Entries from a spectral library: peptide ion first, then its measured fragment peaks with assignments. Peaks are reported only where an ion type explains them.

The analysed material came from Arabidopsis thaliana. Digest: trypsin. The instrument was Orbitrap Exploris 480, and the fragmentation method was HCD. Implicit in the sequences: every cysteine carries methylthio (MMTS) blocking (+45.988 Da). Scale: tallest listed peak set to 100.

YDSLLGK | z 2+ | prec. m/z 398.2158
129.103 9 y1-18
130.087 4 y1-17
136.076 100 imm(Y)
143.118 16 internal-LG-28
147.113 8 y1
171.113 3 internal-LG
173.129 3 internal-SL-28
186.124 4 y2-18
187.108 2 y2-17
201.124 6 internal-SL
203.067 1 internal-DS
204.135 25 y2
251.103 10 a2
279.098 7 b2
298.140 9 internal-DSL-18
314.209 1 internal-SLL
316.151 8 internal-DSL
317.219 18 y3
348.119 2 b3-18
366.131 2 b3
429.236 1 internal-DSLL
430.303 3 y4
517.336 18 y5
614.352 5 y6-18
632.363 25 y6
Confidence in the match: almost certain

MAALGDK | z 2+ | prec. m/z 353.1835
129.103 19 y1-18
130.087 13 y1-17
147.113 21 y1
157.134 7 internal-AL-28
175.091 66 a2
185.129 7 internal-AL
203.086 30 b2
256.167 3 internal-AAL
262.141 16 y2
274.122 7 b3
286.139 6 internal-LGD
301.151 4 y3-18
319.162 49 y3
357.177 4 internal-ALGD
432.246 35 y4
503.284 63 y5
574.322 100 y6
Confidence in the match: almost certain

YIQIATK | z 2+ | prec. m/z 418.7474
129.103 10 y1-18
130.087 5 y1-17
136.076 100 imm(Y)
145.098 6 internal-AT-28
147.113 13 y1
173.092 3 internal-AT
214.156 6 internal-IQ-28
230.151 3 y2-18
242.151 10 internal-IQ
248.161 15 y2
249.160 58 a2
271.669 3 y5-18(2+)
277.155 5 b2
301.188 2 y3-18
313.188 5 internal-QIA
319.198 18 y3
355.235 3 internal-IQI
405.214 3 b3
414.239 3 internal-QIAT
426.272 1 internal-IQIA
432.282 12 y4
542.333 14 y5-18
543.314 23 y5-17
560.340 22 y5
673.425 17 y6
Confidence in the match: almost certain

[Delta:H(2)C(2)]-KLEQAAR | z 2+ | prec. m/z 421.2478
127.123 19 a1
155.118 30 b1
158.092 8 y1-17
175.119 19 y1
229.129 2 y2-17
240.207 3 a2
246.155 2 y2
250.192 2 b2-18
268.202 5 b2
317.192 6 y3
397.244 3 b3
412.735 100 p-17(2+)
445.253 15 y4
508.278 4 b4-17
556.284 4 y5-18
574.295 61 y5
579.310 7 b5-17
596.339 3 b5
650.350 4 b6-17
670.349 2 y6-17
687.379 57 y6
Confidence in the match: highly likely

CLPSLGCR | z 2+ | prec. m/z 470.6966
158.093 5 y1-17
175.119 34 y1
235.094 88 a2
245.078 5 b2-18
263.089 7 b2
339.657 53 y6(2+)
364.111 3 y3-17
381.138 12 y3
494.223 22 y4
581.255 70 y5
660.298 6 y6-18
661.285 5 y6-17
678.307 100 y6
Confidence in the match: almost certain

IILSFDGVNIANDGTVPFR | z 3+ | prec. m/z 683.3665
120.081 48 imm(F)
175.119 46 y1
199.181 84 a2
227.176 79 b2
419.242 70 y3
518.310 42 y4
676.381 100 y6
791.406 43 y7
905.451 91 y8
959.526 30 b9
976.488 58 y9
Confidence in the match: almost certain